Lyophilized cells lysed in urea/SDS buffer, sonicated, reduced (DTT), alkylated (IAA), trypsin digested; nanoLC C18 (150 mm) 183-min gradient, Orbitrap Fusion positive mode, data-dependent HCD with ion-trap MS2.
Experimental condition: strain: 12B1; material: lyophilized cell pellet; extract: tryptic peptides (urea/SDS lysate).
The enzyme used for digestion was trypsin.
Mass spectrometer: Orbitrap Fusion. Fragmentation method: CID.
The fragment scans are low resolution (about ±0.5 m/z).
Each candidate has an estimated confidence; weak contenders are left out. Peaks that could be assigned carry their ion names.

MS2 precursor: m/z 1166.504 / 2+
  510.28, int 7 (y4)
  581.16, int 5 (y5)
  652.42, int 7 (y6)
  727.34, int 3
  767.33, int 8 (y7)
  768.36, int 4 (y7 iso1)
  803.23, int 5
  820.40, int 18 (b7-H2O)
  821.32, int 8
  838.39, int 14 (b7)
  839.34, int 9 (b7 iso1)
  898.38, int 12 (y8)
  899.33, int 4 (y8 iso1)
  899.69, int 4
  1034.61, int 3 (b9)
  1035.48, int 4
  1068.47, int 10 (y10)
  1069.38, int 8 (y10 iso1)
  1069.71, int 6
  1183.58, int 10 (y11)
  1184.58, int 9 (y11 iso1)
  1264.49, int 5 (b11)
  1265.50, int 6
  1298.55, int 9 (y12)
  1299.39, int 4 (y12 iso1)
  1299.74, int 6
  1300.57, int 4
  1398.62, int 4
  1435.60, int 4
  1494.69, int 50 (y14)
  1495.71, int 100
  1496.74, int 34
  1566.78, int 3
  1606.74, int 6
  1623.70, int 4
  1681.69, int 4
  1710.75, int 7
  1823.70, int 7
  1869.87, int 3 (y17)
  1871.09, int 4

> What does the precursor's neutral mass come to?
By the relation M = (m/z − 1.00728) × 2, M is 2330.993 Da.

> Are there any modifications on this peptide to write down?
Yes. On the peptide: carbamidomethylation on C5.

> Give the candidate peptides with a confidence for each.
- FTVDC(cam)SQPVDDGIMDAASFEK 99%

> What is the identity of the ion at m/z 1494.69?
At m/z 1494.69 the ion is y14, which denotes the last 14 residues (PVDDGIMDAASFEK), charge 1+.